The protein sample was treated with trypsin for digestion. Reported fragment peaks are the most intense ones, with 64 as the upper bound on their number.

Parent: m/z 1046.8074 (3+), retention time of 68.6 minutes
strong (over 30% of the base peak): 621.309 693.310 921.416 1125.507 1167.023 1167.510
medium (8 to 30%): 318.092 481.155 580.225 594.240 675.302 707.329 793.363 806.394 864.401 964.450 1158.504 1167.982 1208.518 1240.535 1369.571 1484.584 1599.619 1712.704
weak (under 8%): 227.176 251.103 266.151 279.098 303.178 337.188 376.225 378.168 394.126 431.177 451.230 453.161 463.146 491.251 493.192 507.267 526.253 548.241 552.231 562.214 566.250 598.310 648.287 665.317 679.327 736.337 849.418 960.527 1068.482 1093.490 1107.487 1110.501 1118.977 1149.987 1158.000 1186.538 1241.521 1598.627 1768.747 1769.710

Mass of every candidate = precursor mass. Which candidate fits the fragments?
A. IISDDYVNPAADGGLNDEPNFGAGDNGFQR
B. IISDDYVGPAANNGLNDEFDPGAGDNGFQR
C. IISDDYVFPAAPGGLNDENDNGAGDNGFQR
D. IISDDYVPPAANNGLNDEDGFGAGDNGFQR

It's D: IISDDYVPPAANNGLNDEDGFGAGDNGFQR. In terms of matched b and y ions, the counts are 12 for A, 11 for B, 12 for C and 18 for D.

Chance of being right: 99%
Assigned peaks:
  1125.51 y11+
  1167.02 y23++
  921.42 y9+
  621.31 y5+
  793.36 y7+
  1369.57 y13+
  1158.50 y23-NH3++
  806.39 b7+
  864.40 y8+
  481.16 internal SDDY
  1240.54 y12+
  1484.58 y14+
  1599.62 y15+ M+1
  707.33 b6+
  318.09 internal SDD
  1598.63 y15+
  378.17 internal DYV
  431.18 internal ISDD
  1068.48 y10+
  736.34 y6+
  451.23 internal PPAAN
  507.27 y4+
  337.19 internal PPAA
  303.18 y2+
  1158.00 y23-H2O++
  266.15 internal PPA
  227.18 b2+
  279.10 internal DY
  679.33 a6+
  493.19 internal DDYV
  394.13 internal DDY
  1768.75 y17+
  526.25 b5-H2O+
  1107.49 y11-H2O+
  251.10 internal DY-CO